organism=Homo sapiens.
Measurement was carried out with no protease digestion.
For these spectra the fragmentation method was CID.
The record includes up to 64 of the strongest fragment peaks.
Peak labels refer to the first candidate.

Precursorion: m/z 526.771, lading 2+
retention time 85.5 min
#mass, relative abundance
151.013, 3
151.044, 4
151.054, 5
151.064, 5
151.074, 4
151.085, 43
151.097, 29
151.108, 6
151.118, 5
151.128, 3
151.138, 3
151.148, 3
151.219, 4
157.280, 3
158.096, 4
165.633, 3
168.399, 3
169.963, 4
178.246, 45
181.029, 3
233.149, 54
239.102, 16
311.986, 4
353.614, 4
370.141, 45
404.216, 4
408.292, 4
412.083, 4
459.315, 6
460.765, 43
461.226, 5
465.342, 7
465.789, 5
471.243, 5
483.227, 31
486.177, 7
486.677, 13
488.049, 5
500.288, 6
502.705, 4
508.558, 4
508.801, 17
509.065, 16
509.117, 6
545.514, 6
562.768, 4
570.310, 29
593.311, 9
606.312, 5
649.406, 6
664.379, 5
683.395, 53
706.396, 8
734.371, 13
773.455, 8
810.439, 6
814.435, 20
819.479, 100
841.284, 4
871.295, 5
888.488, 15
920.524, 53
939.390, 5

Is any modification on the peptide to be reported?
No modifications to list.

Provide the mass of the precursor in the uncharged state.
Subtract 1.00728 from the m/z and multiply the result by 2: 1051.527 Da.

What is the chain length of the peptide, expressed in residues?
A total of 9 residues.

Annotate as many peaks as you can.
239.10,y(2)
370.14,y(3)
471.24,b(4)
483.23,y(4)
570.31,b(5)
683.40,b(6)
814.44,b(7)

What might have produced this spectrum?
1. ILDEVIMGY (99%)
Another precursor seems to contribute: KLFGM(ox)IITI (2+, m/z 526.31): y(2) 233.15, y(4) 459.32, b(5) 593.31, b(6) 706.40, y(7) 810.44, b(7) 819.48, b(8) 920.52